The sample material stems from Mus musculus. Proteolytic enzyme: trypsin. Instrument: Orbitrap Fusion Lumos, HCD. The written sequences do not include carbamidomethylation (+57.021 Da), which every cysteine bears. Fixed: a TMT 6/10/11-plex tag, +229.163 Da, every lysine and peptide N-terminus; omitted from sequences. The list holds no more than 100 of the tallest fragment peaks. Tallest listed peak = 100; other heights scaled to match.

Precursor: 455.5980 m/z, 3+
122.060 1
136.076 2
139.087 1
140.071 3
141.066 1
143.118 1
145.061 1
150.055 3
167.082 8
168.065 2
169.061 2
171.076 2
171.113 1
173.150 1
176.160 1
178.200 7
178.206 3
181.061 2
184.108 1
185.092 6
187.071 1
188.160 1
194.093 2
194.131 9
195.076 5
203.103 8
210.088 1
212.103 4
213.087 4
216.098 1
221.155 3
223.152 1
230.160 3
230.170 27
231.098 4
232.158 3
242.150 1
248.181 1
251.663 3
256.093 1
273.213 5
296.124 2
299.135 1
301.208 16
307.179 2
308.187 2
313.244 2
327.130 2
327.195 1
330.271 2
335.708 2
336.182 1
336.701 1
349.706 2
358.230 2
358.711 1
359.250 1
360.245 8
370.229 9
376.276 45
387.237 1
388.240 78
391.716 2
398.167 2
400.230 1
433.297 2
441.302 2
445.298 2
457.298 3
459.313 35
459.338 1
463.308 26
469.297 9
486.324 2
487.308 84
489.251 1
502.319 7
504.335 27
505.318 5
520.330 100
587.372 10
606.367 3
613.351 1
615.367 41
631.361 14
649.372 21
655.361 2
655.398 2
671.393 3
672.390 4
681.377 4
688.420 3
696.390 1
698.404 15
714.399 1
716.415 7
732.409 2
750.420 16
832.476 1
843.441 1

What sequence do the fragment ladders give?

The 3+ precursor ion, m/z 455.5980, has neutral mass 1363.772 Da.

y ladder from the C-terminus, baseline water + proton = 19.018:
y1 376.276: +357.258 = K(+229.16)
y2 463.308: +87.032 = S
y3 520.330: +57.022 = G
y4 649.372: +129.042 = E
y5 750.420: +101.048 = T
MH+ exceeds the last y ion by 614.36, corresponding to a stretch that the mass alone does not identify

Series: b; read from: N-terminus; start: a proton (1.007):
b1 301.208: +300.201 = A with the terminal +229.16
b2 388.240: +87.032 = S
b3 487.308: +99.068 = V
b4 615.367: +128.059 = Q
b5 716.415: +101.048 = T

Spectrum assigned to ASVQTEGSK (calc. 1363.771 Da).

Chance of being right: 0.99
Assigned peaks: int GS (145.06), int EG-H2O (169.06), int EG (187.07), int TE-CO (203.10), int TE-H2O (213.09), y2-H2O++ (223.15), intact tag (230.17), int TE (231.10), y2++ (232.16), y3-H2O++ (251.66), a1 (273.21), b1 (301.21), y1-NH3 (359.25), a2 (360.25), b2-H2O (370.23), y1 (376.28), b2 (388.24), y2-H2O (445.30), a3 (459.31), y2 (463.31), b3-H2O (469.30), b3 (487.31), y3-H2O (502.32), y3 (520.33), a4 (587.37), b4 (615.37), y4-H2O (631.36), y4 (649.37), a5 (688.42), b5-H2O (698.40), b5 (716.42), y5-H2O (732.41), y5 (750.42)